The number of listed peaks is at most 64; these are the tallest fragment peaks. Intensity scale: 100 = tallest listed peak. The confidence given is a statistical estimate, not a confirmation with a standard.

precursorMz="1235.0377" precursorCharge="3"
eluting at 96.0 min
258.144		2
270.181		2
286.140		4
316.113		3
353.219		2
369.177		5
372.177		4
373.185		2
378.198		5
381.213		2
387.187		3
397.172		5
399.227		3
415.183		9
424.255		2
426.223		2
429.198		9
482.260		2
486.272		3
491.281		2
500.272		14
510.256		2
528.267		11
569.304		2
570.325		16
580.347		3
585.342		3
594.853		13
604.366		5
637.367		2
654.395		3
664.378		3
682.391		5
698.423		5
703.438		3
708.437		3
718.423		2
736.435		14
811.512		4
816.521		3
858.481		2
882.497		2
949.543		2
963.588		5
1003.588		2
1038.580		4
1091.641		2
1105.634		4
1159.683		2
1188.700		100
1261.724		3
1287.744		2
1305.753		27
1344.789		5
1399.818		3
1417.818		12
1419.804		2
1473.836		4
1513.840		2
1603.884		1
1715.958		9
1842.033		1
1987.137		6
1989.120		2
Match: ALEYVSRNIFKRPLGSRIEEGVPQFLVLISSGK
Confidence: probable, 90%
Close rivals: none close
Mods: none
Elemental formula: C169H276N46O47
Error: +7.9 ppm
Source protein: Collagen alpha-3(VI) chain (COL6A3, P12111)
Location: 1315-1347
Protein's organism: Homo sapiens
Interpreted peaks: int(LGS) (258.14), int(EGV) (286.14), int(EEG) (316.11), int(IEE) (372.18), int(PQF) (373.19), y4 (378.20), int(EEGV) (415.18), int(IEEG) (429.20), int(PQFL) (486.27), y5 (491.28), int(PQFLV) (585.34), y11++ (594.85), y6 (604.37), y13-NH3++ (664.38), int(PQFLVL) (698.42), y7 (703.44), y8 (816.52), y16++ (858.48), y9 (963.59), y10 (1091.64), y11 (1188.70), y13 (1344.79), y14 (1473.84), y16 (1715.96)

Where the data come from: Material from Homo sapiens was analysed. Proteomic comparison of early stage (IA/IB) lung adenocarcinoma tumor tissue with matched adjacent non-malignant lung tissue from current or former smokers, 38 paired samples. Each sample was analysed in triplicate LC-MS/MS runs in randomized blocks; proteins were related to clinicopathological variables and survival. Sample details: material: lung tissue; clinical group: adjacent non-malignant lung tissue; method: nanoLC-MS/MS, Q Exactive Plus, data-dependent, label-free. The data were collected using HCD fragmentation.